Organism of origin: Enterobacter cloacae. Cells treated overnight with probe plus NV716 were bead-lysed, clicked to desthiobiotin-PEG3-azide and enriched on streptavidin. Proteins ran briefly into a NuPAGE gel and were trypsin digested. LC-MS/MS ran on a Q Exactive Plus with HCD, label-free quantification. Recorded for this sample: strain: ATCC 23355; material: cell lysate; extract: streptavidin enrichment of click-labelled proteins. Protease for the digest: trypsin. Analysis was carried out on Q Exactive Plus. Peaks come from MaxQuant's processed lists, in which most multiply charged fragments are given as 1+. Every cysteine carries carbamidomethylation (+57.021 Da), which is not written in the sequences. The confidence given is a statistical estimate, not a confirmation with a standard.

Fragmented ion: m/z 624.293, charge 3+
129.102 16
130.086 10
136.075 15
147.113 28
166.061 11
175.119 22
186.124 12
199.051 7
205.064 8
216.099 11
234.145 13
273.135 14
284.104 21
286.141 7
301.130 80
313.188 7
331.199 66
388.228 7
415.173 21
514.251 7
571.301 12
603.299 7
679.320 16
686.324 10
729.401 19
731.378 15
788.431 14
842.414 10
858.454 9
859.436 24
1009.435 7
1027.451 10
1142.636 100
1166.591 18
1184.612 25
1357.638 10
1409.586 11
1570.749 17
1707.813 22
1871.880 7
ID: YHNVGGGCTHWGTIPSK (99%)
Molecular formula: C82H119N25O24S
Share of listed intensity explained: 48%
Backbone bonds with an ion: 8 of 16
Fragment ions: 129.102 (y1-H2O) | 130.086 (y1-NH3) | 136.075 (imm(Y)) | 147.113 (y1) | 234.145 (y2) | 273.135 (a2) | 301.130 (b2) | 313.188 (y3-H2O) | 331.199 (y3) | 415.173 (b3) | 679.320 (y13²⁺) | 788.431 (y7) | 1357.638 (y13) | 1409.586 (b13-H2O) | 1570.749 (y15) | 1707.813 (y16)